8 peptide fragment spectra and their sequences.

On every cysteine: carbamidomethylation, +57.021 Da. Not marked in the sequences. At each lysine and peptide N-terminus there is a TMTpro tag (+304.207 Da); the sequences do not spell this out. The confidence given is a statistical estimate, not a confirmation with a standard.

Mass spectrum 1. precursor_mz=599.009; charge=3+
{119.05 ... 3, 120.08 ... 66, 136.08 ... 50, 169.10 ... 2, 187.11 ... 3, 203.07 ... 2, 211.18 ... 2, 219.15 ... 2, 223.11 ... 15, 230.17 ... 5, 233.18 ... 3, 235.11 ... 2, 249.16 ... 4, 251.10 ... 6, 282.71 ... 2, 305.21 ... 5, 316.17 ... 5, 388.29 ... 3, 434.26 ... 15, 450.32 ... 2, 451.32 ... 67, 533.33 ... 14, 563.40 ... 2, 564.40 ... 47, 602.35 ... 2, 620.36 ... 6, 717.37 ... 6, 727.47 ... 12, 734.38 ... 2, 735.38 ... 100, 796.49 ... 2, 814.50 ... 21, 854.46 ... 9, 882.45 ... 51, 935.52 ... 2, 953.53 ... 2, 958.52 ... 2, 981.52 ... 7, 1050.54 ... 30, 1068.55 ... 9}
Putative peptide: EVSDFVSYLK (confidence 99%)
Interpreted peaks:
{119.05 ... 3 (n/a), 120.08 ... 66 (imm F), 136.08 ... 50 (imm Y), 169.10 ... 2 (internal VS-H2O), 187.11 ... 3 (internal VS), 203.07 ... 2 (internal SD), 211.18 ... 2 (n/a), 219.15 ... 2 (n/a), 223.11 ... 15 (internal SY-CO), 230.17 ... 5 (n/a), 233.18 ... 3 (n/a), 235.11 ... 2 (n/a), 249.16 ... 4 (n/a), 251.10 ... 6 (internal SY), 282.71 ... 2 (y2++), 305.21 ... 5 (cleaved tag), 316.17 ... 5 (n/a), 388.29 ... 3 (n/a), 434.26 ... 15 (b1), 450.32 ... 2 (n/a), 451.32 ... 67 (y1), 533.33 ... 14 (b2), 563.40 ... 2 (n/a), 564.40 ... 47 (y2), 602.35 ... 2 (b3-H2O), 620.36 ... 6 (b3), 717.37 ... 6 (b4-H2O), 727.47 ... 12 (y3), 734.38 ... 2 (n/a), 735.38 ... 100 (b4), 796.49 ... 2 (y4-H2O), 814.50 ... 21 (y4), 854.46 ... 9 (a5), 882.45 ... 51 (b5), 935.52 ... 2 (n/a), 953.53 ... 2 (a6), 958.52 ... 2 (n/a), 981.52 ... 7 (b6), 1050.54 ... 30 (b7-H2O), 1068.55 ... 9 (b7)}

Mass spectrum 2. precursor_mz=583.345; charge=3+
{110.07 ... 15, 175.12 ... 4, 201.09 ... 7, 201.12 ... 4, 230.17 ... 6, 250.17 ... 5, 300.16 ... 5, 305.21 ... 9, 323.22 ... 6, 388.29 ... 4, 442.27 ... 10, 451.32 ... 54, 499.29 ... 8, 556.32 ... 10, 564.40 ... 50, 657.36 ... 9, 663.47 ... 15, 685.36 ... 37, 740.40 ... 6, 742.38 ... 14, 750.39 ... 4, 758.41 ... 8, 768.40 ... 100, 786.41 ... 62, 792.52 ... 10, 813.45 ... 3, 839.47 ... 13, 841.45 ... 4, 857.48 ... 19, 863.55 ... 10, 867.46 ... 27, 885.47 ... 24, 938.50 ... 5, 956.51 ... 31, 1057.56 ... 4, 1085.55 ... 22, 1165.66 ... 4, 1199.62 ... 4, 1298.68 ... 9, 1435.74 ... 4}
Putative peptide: HGGETVAEVLK (confidence 99%)
Interpreted peaks:
{110.07 ... 15 (imm H), 175.12 ... 4 (n/a), 201.09 ... 7 (internal AE), 201.12 ... 4 (internal TV), 230.17 ... 6 (n/a), 250.17 ... 5 (n/a), 300.16 ... 5 (internal VAE), 305.21 ... 9 (cleaved tag), 323.22 ... 6 (n/a), 388.29 ... 4 (n/a), 442.27 ... 10 (b1), 451.32 ... 54 (y1), 499.29 ... 8 (b2), 556.32 ... 10 (b3), 564.40 ... 50 (y2), 657.36 ... 9 (a4), 663.47 ... 15 (y3), 685.36 ... 37 (b4), 740.40 ... 6 (n/a), 742.38 ... 14 (n/a), 750.39 ... 4 (n/a), 758.41 ... 8 (a5), 768.40 ... 100 (b5-H2O), 786.41 ... 62 (b5), 792.52 ... 10 (y4), 813.45 ... 3 (n/a), 839.47 ... 13 (n/a), 841.45 ... 4 (n/a), 857.48 ... 19 (a6), 863.55 ... 10 (y5), 867.46 ... 27 (b6-H2O), 885.47 ... 24 (b6), 938.50 ... 5 (b7-H2O), 956.51 ... 31 (b7), 1057.56 ... 4 (a8), 1085.55 ... 22 (b8), 1165.66 ... 4 (n/a), 1199.62 ... 4 (n/a), 1298.68 ... 9 (n/a), 1435.74 ... 4 (n/a)}

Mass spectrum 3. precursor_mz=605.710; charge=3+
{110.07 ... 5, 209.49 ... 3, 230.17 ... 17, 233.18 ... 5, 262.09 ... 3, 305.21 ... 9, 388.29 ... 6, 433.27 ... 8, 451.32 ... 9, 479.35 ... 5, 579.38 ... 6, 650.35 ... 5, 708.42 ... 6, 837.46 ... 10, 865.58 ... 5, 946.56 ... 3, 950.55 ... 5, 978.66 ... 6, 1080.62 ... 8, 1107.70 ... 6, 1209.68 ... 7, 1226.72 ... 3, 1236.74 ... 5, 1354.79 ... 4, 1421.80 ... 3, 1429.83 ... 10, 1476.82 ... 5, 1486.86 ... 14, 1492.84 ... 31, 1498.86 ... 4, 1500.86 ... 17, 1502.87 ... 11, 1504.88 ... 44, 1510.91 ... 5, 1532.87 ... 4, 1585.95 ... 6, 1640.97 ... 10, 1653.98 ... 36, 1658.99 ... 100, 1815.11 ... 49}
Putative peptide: QKIEEQK (confidence 90%)
Interpreted peaks:
{110.07 ... 5 (n/a), 209.49 ... 3 (n/a), 230.17 ... 17 (n/a), 233.18 ... 5 (n/a), 262.09 ... 3 (n/a), 305.21 ... 9 (cleaved tag), 388.29 ... 6 (n/a), 433.27 ... 8 (b1), 451.32 ... 9 (y1), 479.35 ... 5 (n/a), 579.38 ... 6 (y2), 650.35 ... 5 (n/a), 708.42 ... 6 (y3), 837.46 ... 10 (y4), 865.58 ... 5 (b2), 946.56 ... 3 (n/a), 950.55 ... 5 (y5), 978.66 ... 6 (b3), 1080.62 ... 8 (n/a), 1107.70 ... 6 (b4), 1209.68 ... 7 (n/a), 1226.72 ... 3 (n/a), 1236.74 ... 5 (b5), 1354.79 ... 4 (n/a), 1421.80 ... 3 (n/a), 1429.83 ... 10 (n/a), 1476.82 ... 5 (n/a), 1486.86 ... 14 (n/a), 1492.84 ... 31 (n/a), 1498.86 ... 4 (n/a), 1500.86 ... 17 (n/a), 1502.87 ... 11 (n/a), 1504.88 ... 44 (n/a), 1510.91 ... 5 (n/a), 1532.87 ... 4 (n/a), 1585.95 ... 6 (n/a), 1640.97 ... 10 (n/a), 1653.98 ... 36 (n/a), 1658.99 ... 100 (n/a), 1815.11 ... 49 (parent)}

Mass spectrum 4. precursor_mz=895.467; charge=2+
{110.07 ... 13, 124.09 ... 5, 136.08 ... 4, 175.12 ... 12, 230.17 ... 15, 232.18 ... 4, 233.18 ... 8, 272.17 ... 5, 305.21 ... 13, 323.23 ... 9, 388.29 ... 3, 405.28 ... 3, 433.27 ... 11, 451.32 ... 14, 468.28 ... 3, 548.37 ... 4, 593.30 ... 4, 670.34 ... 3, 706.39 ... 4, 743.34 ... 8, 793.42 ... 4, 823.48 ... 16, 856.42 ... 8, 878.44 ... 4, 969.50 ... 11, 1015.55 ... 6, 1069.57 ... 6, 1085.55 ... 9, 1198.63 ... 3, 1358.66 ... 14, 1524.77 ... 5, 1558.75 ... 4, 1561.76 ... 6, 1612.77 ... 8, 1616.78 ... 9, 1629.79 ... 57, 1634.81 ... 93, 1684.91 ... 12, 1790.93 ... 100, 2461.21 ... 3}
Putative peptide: QCISYLCVTSVR (confidence 90%)
Interpreted peaks:
{110.07 ... 13 (n/a), 124.09 ... 5 (n/a), 136.08 ... 4 (imm Y), 175.12 ... 12 (y1), 230.17 ... 15 (n/a), 232.18 ... 4 (n/a), 233.18 ... 8 (n/a), 272.17 ... 5 (n/a), 305.21 ... 13 (cleaved tag), 323.23 ... 9 (n/a), 388.29 ... 3 (n/a), 405.28 ... 3 (a1), 433.27 ... 11 (b1), 451.32 ... 14 (n/a), 468.28 ... 3 (n/a), 548.37 ... 4 (n/a), 593.30 ... 4 (b2), 670.34 ... 3 (n/a), 706.39 ... 4 (b3), 743.34 ... 8 (n/a), 793.42 ... 4 (b4), 823.48 ... 16 (n/a), 856.42 ... 8 (n/a), 878.44 ... 4 (n/a), 969.50 ... 11 (n/a), 1015.55 ... 6 (n/a), 1069.57 ... 6 (b6), 1085.55 ... 9 (n/a), 1198.63 ... 3 (n/a), 1358.66 ... 14 (n/a), 1524.77 ... 5 (n/a), 1558.75 ... 4 (n/a), 1561.76 ... 6 (n/a), 1612.77 ... 8 (n/a), 1616.78 ... 9 (n/a), 1629.79 ... 57 (n/a), 1634.81 ... 93 (n/a), 1684.91 ... 12 (n/a), 1790.93 ... 100 (n/a), 2461.21 ... 3 (n/a)}

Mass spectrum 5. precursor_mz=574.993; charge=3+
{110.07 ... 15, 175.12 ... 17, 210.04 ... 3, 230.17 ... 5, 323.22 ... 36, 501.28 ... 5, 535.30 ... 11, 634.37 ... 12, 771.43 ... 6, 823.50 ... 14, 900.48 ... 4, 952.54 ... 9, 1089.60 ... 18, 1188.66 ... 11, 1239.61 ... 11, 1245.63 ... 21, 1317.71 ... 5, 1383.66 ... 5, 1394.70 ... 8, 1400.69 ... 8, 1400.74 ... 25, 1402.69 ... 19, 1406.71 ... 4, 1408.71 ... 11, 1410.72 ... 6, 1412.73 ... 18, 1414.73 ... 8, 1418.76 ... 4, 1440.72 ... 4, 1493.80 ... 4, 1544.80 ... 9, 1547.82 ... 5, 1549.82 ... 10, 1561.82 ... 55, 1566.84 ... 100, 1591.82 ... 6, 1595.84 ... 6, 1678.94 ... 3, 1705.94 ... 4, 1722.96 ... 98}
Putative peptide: TEVEESKHR (confidence 90%)
Interpreted peaks:
{110.07 ... 15 (imm H), 175.12 ... 17 (y1), 210.04 ... 3 (n/a), 230.17 ... 5 (n/a), 323.22 ... 36 (n/a), 501.28 ... 5 (n/a), 535.30 ... 11 (b2), 634.37 ... 12 (b3), 771.43 ... 6 (n/a), 823.50 ... 14 (n/a), 900.48 ... 4 (n/a), 952.54 ... 9 (n/a), 1089.60 ... 18 (y6), 1188.66 ... 11 (y7), 1239.61 ... 11 (n/a), 1245.63 ... 21 (n/a), 1317.71 ... 5 (y8), 1383.66 ... 5 (n/a), 1394.70 ... 8 (n/a), 1400.69 ... 8 (n/a), 1400.74 ... 25 (n/a), 1402.69 ... 19 (n/a), 1406.71 ... 4 (n/a), 1408.71 ... 11 (n/a), 1410.72 ... 6 (n/a), 1412.73 ... 18 (n/a), 1414.73 ... 8 (n/a), 1418.76 ... 4 (n/a), 1440.72 ... 4 (n/a), 1493.80 ... 4 (n/a), 1544.80 ... 9 (n/a), 1547.82 ... 5 (n/a), 1549.82 ... 10 (n/a), 1561.82 ... 55 (n/a), 1566.84 ... 100 (n/a), 1591.82 ... 6 (n/a), 1595.84 ... 6 (n/a), 1678.94 ... 3 (n/a), 1705.94 ... 4 (n/a), 1722.96 ... 98 (parent)}

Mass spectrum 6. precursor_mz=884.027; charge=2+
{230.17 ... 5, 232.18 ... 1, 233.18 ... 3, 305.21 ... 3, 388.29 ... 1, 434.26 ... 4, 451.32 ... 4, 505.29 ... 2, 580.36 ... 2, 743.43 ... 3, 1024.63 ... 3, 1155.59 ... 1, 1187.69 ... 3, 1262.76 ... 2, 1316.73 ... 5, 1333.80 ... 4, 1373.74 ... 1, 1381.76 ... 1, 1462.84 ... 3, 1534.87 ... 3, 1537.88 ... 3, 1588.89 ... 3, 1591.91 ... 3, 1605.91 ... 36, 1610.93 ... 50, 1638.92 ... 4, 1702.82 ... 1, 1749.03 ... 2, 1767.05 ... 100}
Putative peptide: EASKYEK (confidence 90%)
Interpreted peaks:
{230.17 ... 5 (n/a), 232.18 ... 1 (n/a), 233.18 ... 3 (n/a), 305.21 ... 3 (cleaved tag), 388.29 ... 1 (n/a), 434.26 ... 4 (b1), 451.32 ... 4 (y1), 505.29 ... 2 (b2), 580.36 ... 2 (y2), 743.43 ... 3 (y3), 1024.63 ... 3 (b4), 1155.59 ... 1 (n/a), 1187.69 ... 3 (b5), 1262.76 ... 2 (y5), 1316.73 ... 5 (b6), 1333.80 ... 4 (y6), 1373.74 ... 1 (n/a), 1381.76 ... 1 (n/a), 1462.84 ... 3 (n/a), 1534.87 ... 3 (n/a), 1537.88 ... 3 (n/a), 1588.89 ... 3 (n/a), 1591.91 ... 3 (n/a), 1605.91 ... 36 (n/a), 1610.93 ... 50 (n/a), 1638.92 ... 4 (n/a), 1702.82 ... 1 (n/a), 1749.03 ... 2 (n/a), 1767.05 ... 100 (parent)}

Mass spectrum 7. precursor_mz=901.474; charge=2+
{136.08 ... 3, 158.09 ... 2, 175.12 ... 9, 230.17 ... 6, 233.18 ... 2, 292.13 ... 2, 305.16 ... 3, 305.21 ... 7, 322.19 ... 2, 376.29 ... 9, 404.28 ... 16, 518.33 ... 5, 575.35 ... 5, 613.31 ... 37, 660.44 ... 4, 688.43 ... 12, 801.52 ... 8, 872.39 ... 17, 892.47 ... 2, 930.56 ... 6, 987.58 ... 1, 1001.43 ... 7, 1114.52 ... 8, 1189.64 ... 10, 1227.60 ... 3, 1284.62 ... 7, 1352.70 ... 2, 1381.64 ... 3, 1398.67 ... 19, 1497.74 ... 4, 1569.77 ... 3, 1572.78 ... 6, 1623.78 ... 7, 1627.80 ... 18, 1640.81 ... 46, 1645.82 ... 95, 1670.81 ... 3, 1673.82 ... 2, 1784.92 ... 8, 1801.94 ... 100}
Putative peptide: VNGLIEGSDYQFR (confidence 99%)
Interpreted peaks:
{136.08 ... 3 (imm Y), 158.09 ... 2 (y1-NH3), 175.12 ... 9 (y1), 230.17 ... 6 (n/a), 233.18 ... 2 (n/a), 292.13 ... 2 (internal YQ), 305.16 ... 3 (y2-NH3), 305.21 ... 7 (cleaved tag), 322.19 ... 2 (y2), 376.29 ... 9 (a1), 404.28 ... 16 (b1), 518.33 ... 5 (b2), 575.35 ... 5 (b3), 613.31 ... 37 (y4), 660.44 ... 4 (a4), 688.43 ... 12 (b4), 801.52 ... 8 (b5), 872.39 ... 17 (y7), 892.47 ... 2 (parent-H2O++), 930.56 ... 6 (b6), 987.58 ... 1 (b7), 1001.43 ... 7 (y8), 1114.52 ... 8 (y9), 1189.64 ... 10 (b9), 1227.60 ... 3 (y10), 1284.62 ... 7 (y11), 1352.70 ... 2 (b10), 1381.64 ... 3 (y12-NH3), 1398.67 ... 19 (y12), 1497.74 ... 4 (n/a), 1569.77 ... 3 (n/a), 1572.78 ... 6 (n/a), 1623.78 ... 7 (n/a), 1627.80 ... 18 (n/a), 1640.81 ... 46 (n/a), 1645.82 ... 95 (n/a), 1670.81 ... 3 (n/a), 1673.82 ... 2 (n/a), 1784.92 ... 8 (n/a), 1801.94 ... 100 (parent)}

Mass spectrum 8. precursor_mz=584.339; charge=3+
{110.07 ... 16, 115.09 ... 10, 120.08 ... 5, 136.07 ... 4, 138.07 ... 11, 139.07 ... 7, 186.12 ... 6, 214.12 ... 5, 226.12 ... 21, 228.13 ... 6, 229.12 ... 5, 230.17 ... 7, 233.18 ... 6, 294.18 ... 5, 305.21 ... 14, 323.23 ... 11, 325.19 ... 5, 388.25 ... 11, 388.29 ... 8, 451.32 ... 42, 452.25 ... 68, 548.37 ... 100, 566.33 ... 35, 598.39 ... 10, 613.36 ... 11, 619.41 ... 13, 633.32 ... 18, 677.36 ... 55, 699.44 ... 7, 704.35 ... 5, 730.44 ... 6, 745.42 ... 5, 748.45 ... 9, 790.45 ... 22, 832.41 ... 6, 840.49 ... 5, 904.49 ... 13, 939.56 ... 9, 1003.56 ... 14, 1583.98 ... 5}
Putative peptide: M(ox)PQLNVEAPK (confidence 99%)
Interpreted peaks:
{110.07 ... 16 (n/a), 115.09 ... 10 (n/a), 120.08 ... 5 (n/a), 136.07 ... 4 (n/a), 138.07 ... 11 (n/a), 139.07 ... 7 (n/a), 186.12 ... 6 (internal NV-CO), 214.12 ... 5 (internal NV), 226.12 ... 21 (internal PQ), 228.13 ... 6 (internal LN), 229.12 ... 5 (internal VE), 230.17 ... 7 (n/a), 233.18 ... 6 (n/a), 294.18 ... 5 (n/a), 305.21 ... 14 (cleaved tag), 323.23 ... 11 (n/a), 325.19 ... 5 (n/a), 388.25 ... 11 (n/a), 388.29 ... 8 (n/a), 451.32 ... 42 (y1), 452.25 ... 68 (b1), 548.37 ... 100 (y2), 566.33 ... 35 (n/a), 598.39 ... 10 (n/a), 613.36 ... 11 (b3-CH4SO), 619.41 ... 13 (y3), 633.32 ... 18 (n/a), 677.36 ... 55 (b3), 699.44 ... 7 (n/a), 704.35 ... 5 (n/a), 730.44 ... 6 (y4-H2O), 745.42 ... 5 (n/a), 748.45 ... 9 (y4), 790.45 ... 22 (b4), 832.41 ... 6 (n/a), 840.49 ... 5 (b5-CH4SO), 904.49 ... 13 (b5), 939.56 ... 9 (b6-CH4SO), 1003.56 ... 14 (b6), 1583.98 ... 5 (n/a)}

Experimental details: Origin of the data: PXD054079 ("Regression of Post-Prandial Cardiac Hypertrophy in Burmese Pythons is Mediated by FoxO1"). The sample originates from Python bivittatus. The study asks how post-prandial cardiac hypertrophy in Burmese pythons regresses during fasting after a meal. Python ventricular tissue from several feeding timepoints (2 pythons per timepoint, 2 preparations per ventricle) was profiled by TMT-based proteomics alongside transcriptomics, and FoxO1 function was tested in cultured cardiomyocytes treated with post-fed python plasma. Protein digestion was performed with trypsin. Measurements were performed with Q Exactive HF-X as the instrument. The peak lists were processed by MaxQuant, which moves fragments of known charge to their 1+ m/z.